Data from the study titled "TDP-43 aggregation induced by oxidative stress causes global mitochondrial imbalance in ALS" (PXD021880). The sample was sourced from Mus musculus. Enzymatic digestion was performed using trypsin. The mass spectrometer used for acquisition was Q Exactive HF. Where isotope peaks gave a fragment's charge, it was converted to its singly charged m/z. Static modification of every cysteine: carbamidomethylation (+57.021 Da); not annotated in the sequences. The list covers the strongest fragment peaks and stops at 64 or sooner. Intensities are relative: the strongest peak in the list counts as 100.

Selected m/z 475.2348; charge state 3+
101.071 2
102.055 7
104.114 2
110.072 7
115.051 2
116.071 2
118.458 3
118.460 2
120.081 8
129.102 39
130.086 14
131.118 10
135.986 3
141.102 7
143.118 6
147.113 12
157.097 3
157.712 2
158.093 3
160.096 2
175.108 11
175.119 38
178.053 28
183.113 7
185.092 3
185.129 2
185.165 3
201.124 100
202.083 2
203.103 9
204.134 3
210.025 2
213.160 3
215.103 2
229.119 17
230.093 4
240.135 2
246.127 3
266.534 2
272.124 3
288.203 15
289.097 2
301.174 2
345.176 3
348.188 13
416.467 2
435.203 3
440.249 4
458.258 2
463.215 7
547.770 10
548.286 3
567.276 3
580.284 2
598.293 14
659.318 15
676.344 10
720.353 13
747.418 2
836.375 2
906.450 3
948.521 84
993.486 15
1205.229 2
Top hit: DLTTSSVEKDSGGK (confidence 0.99)
Precursor mass error: -0.9 ppm | Explained intensity: 44% | From protein: Microtubule-associated protein 1B (Map1b, P14873) | Protein positions: 1846-1859 | Neutral mass: 1422.683 Da | Order not shown by the fragments: D1-L2, S6-V7, E8-K9, S11-G12
Assignments:
101.071 2 ?
102.055 7 imm(E)
104.114 2 ?
110.072 7 ?
115.051 2 ?
116.071 2 ?
118.458 3 ?
118.460 2 ?
120.081 8 ?
129.102 39 y(1)-18
130.086 14 y(1)-17
131.118 10 ?
135.986 3 ?
141.102 7 ?
143.118 6 ?
147.113 12 y(1)
157.097 3 ?
157.712 2 ?
158.093 3 ?
160.096 2 ?
175.108 11 ?
175.119 38 ?
178.053 28 ?
183.113 7 ?
185.092 3 ?
185.129 2 ?
185.165 3 ?
201.124 100 a(2)
202.083 2 SGG internal
203.103 9 ?
204.134 3 y(2)
210.025 2 ?
213.160 3 ?
215.103 2 ?
229.119 17 b(2)
230.093 4 ?
240.135 2 ?
246.127 3 ?
266.534 2 ?
272.124 3 ?
288.203 15 ?
289.097 2 ?
301.174 2 ?
345.176 3 ?
348.188 13 y(4)
416.467 2 ?
435.203 3 ?
440.249 4 ?
458.258 2 ?
463.215 7 y(5)
547.770 10 y(11)^2
548.286 3 ?
567.276 3 ?
580.284 2 ?
598.293 14 y(12)^2
659.318 15 ?
676.344 10 ?
720.353 13 y(7)
747.418 2 ?
836.375 2 ?
906.450 3 y(9)
948.521 84 ?
993.486 15 y(10)
1205.229 2 ?